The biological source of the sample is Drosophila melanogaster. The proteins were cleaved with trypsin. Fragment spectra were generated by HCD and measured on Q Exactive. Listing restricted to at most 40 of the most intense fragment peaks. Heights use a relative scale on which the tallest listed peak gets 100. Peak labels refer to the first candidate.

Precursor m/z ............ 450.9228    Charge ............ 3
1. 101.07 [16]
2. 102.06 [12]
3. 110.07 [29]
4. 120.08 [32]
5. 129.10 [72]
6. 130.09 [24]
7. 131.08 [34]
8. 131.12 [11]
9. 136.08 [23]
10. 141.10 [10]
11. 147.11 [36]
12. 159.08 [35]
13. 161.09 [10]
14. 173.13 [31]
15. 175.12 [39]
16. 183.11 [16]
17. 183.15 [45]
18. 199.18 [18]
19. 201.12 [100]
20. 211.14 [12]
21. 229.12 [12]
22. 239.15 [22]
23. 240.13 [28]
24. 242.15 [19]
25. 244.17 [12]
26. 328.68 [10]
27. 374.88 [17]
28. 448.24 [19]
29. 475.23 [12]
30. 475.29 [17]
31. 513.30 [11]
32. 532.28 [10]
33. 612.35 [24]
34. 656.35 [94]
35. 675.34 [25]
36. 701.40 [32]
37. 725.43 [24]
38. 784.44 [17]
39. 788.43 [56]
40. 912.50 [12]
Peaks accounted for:
| m/z | ion |
|---|---|
| 201.12 | a2 |
| 656.35 | y6 |
| 175.12 | y1 |
| 448.24 | y8-NH3++ |
| 374.88 | y10+++ |
| 784.44 | y7 |
| 101.07 | imm Q |
| 229.12 | b2 |
| 912.50 | y8 |
| 513.30 | y9++ |
| 328.68 | y6++ |
Likeliest peptide: DLPIQKPGQAQR [0.99]
Mods: none
Chemical formula: C58H99N19O18
Calculated mass: 1349.7415 Da
Mass error: +3.7 ppm
Matched intensity: 32%
Backbone bonds with an ion: 6 of 11
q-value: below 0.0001
Species: Drosophila melanogaster
Neutral mass: 1349.747 Da